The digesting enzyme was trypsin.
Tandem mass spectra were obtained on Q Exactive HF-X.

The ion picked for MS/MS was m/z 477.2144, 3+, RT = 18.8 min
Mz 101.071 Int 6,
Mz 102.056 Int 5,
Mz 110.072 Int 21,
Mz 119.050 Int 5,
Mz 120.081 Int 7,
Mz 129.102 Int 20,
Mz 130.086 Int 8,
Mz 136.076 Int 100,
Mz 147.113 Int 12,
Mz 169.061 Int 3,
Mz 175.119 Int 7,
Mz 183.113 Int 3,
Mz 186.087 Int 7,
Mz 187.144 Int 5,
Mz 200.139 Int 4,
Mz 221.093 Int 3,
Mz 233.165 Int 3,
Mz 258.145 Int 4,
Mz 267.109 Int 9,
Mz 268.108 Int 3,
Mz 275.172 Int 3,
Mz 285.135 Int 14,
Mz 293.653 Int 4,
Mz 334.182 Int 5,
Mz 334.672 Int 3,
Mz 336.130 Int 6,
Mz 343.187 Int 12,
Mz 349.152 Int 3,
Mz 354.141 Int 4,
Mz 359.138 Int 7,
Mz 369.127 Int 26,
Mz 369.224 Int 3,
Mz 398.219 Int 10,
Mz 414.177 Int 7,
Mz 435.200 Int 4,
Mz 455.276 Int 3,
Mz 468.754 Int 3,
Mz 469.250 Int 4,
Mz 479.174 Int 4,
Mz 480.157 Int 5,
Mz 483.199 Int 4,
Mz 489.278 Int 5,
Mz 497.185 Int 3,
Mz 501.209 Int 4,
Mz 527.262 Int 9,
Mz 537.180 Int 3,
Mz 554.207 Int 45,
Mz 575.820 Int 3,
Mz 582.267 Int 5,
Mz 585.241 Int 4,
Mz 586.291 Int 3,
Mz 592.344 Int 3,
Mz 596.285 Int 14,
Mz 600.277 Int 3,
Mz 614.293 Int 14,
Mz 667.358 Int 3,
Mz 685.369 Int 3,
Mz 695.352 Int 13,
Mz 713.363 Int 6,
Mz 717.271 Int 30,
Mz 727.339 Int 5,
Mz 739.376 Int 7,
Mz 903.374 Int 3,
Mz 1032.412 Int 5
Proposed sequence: IFHESVYGQC(cys)K
How sure: strong, 90%
Modifications: cysteinylation on C10
Mass error: +3.3 ppm
Bonds covered: 9 of 10
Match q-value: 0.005
Order not fixed by the main ion series: I1-F2
Ion assignments:
y1 147.11
y2 369.13
y3 497.19
y4 554.21
y5 717.27
y5 2+ 359.14
y7 903.37
y8 1032.41
y9 2+ 585.24
b3 398.22
b4 527.26
b5 614.29
b6 713.36
y1-H2O 129.10
y1-NH3 130.09
y3-H2O 479.17
y3-NH3 480.16
y4-NH3 537.18
b5-H2O 596.29
b6-H2O 695.35
a2 233.17
a6 685.37
internal GQ 186.09
internal YG 221.09
internal HE 267.11
internal FH 285.14
internal HES-H2O 336.13
internal YGQ 349.15
internal HES 354.14
internal FHE 414.18
internal FHES 501.21
imm(Q) 101.07
imm(E) 102.06
imm(H) 110.07
imm(F) 120.08
imm(Y) 136.08